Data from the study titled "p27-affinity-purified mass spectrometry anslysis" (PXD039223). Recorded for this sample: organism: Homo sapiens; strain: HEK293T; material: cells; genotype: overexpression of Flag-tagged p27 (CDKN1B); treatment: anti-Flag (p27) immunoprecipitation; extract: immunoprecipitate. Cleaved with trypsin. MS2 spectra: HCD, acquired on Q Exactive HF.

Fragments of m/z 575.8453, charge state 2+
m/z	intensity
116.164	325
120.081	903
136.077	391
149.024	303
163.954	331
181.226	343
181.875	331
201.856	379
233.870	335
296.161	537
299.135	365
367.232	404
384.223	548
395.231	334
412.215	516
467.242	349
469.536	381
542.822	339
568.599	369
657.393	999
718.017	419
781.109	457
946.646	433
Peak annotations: 657.393 y7, 296.161 b3, 395.231 b4, 367.232 a4
Top hit: [Gln->pyro-Glu]-QAIVVPGSGLVK, very likely, 90%
PTMs: cyclisation to pyroglutamate on the N-terminus | Chemical formula: C53H91N13O15 | Precursor mass error: +0.2 ppm | Bonds covered: 3 of 11 | Residues the ladder does not order: Q1-I3, P6-K12